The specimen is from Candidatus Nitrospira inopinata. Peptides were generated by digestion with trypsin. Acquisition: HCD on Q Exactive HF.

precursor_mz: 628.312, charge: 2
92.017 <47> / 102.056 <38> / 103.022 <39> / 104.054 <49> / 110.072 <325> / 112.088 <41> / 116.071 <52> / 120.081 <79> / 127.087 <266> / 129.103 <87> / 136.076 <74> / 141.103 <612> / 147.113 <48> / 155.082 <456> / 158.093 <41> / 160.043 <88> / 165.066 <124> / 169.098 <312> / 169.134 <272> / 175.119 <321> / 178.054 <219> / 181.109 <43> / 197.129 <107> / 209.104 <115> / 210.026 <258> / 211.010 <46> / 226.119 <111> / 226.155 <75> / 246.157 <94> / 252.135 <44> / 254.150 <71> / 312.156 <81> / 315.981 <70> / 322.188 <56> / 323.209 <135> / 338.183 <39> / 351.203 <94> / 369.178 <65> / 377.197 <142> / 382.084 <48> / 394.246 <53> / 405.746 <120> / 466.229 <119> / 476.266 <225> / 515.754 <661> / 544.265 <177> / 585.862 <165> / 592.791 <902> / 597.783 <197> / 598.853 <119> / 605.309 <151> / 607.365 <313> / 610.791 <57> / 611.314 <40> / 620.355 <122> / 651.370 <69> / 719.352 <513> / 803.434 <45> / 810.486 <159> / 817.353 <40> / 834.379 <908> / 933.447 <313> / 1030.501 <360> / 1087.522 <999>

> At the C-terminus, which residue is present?
Arginine, written R.

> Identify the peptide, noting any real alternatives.
APGPVDNEVMAR [secure, 99%]

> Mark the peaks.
[(102.056, "imm E"), (104.054, "imm M"), (112.088, "imm R-NH3"), (127.087, "internal-PG-CO"), (141.103, "a2+"), (155.082, "internal-PG"), (158.093, "y1-NH3+"), (169.098, "b2+"), (169.134, "internal-PV-CO"), (175.119, "y1+"), (197.129, "internal-PV"), (226.119, "b3+"), (246.157, "y2+"), (252.135, "internal-PGP"), (254.150, "internal-GPV"), (312.156, "internal-PVD"), (351.203, "internal-PGPV"), (369.178, "internal-GPVD"), (377.197, "y3+"), (466.229, "internal-PGPVD"), (476.266, "y4+"), (515.754, "y9++"), (544.265, "y10++"), (592.791, "y11++"), (605.309, "y5+"), (719.352, "y6+"), (817.353, "y7-NH3+"), (834.379, "y7+"), (933.447, "y8+"), (1030.501, "y9+"), (1087.522, "y10+")]